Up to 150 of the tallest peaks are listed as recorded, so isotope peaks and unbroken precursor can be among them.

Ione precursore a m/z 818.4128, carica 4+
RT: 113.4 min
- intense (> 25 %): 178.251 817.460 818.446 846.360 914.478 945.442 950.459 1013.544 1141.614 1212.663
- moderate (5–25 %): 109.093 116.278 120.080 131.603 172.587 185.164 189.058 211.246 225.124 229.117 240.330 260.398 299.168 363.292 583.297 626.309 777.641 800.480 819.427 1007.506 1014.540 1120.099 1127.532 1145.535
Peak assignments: 583.297 [y5]; 914.478 [y8 +FLA]; 1013.544 [y9 +V]; 1141.614 [y10 +Q]; 1212.663 [y11 +A]; 950.459 [y17(2+)]; 846.360 [b8]; 945.442 [b9 +V]; 1145.535 [b11 +LS]; 1127.532 [b11-H2O]; 229.117 [int. LD]; 299.168 [int. QAV]; 626.309 [int. PETQAV]; 120.080 [F immonium]; 1014.540 [y9 13C]
Putative IDs: {"FGDPETQAVLSLLDDQTDLAQVFLAAAEHR": "fairly confident"}
Calculated mass: 3269.6204 Da
Intensity explained: 42%
Cleavages seen: 9 of 29
Measured neutral mass: 3269.622 Da

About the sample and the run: Conditions of this sample: organism: Saccharomyces cerevisiae. Proteins were subjected to digestion with trypsin. Fragmentation type: HCD.